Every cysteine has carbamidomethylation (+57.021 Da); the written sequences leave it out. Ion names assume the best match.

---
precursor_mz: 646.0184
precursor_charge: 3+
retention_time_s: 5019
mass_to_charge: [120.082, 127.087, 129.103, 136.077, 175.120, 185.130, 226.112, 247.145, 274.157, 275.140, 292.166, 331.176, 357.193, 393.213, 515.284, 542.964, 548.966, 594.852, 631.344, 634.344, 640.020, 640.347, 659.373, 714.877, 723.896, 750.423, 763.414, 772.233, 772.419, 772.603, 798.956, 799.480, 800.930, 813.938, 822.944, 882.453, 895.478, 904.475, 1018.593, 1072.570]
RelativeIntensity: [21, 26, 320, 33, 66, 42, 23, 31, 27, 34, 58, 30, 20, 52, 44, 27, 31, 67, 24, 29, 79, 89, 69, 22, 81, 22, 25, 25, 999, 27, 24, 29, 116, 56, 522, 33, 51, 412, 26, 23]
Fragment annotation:
y1: 175.120
y9: 1018.593
y11++: 594.852
y12++: 659.373
y13++: 723.896
y14++: 772.419
y14+++: 515.284
y15++: 822.944
y15+++: 548.966
y16++: 904.475
b2: 292.166
b3: 393.213
y7-NH3: 799.480
y14-H2O++: 763.414
y15-H2O++: 813.938
y16-H2O++: 895.478
b2-H2O: 274.157
b2-NH3: 275.140
precursor-H2O+++: 640.020
precursor-NH3+++: 640.347
internal AL: 185.130
Imm-Y: 136.077
Peptide candidates:
#1 KYTPEEVAMATVTALRR (99%)
Modifications: none | Mass error: +4.4 ppm | Share of listed intensity explained: 77% | Bond coverage: 8 of 16 | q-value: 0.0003 | Source protein: Fructose-bisphosphate aldolase (ALDOA, A0A6J0U140) | Position in protein: 243-259 | Species: Pogona vitticeps | Observed mass: 1935.033 Da | Stretches of unproven order: V7-A8, M9-R16

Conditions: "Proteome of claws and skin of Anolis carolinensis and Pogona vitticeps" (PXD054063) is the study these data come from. Species listed for the study: Anolis carolinensis and Pogona vitticeps. Protease for the digest: trypsin. Spectra from Orbitrap Exploris 480, fragmentation method HCD.